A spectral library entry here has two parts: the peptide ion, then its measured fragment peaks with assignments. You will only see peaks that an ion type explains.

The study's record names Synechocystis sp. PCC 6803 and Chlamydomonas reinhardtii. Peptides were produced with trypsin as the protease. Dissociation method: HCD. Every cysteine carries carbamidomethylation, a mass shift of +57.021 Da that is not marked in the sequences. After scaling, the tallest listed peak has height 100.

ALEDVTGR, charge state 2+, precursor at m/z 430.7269
• 157.133 (83) (a2)
• 185.128 (28) (b2)
• 232.140 (10) (y2)
• 245.078 (5) (ED internal)
• 333.188 (18) (y3)
• 547.281 (40) (y5)
• 658.315 (13) (y6-H2O)
• 676.324 (100) (y6)
Assignment confidence: 98%

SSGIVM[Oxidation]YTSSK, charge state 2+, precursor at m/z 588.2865
• 136.075 (38) (immonium Y)
• 147.076 (17) (a2)
• 175.071 (20) (b2)
• 214.082 (70) (b3-H2O)
• 232.093 (32) (b3)
• 317.181 (41) (a4)
• 345.176 (24) (b4)
• 585.287 (54) (y5)
• 668.323 (45) (y6-CH4SO)
• 732.323 (60) (y6)
• 767.390 (88) (y7-CH4SO)
• 831.386 (100) (y7)
• 1001.496 (35) (y9)
Assignment confidence: 99%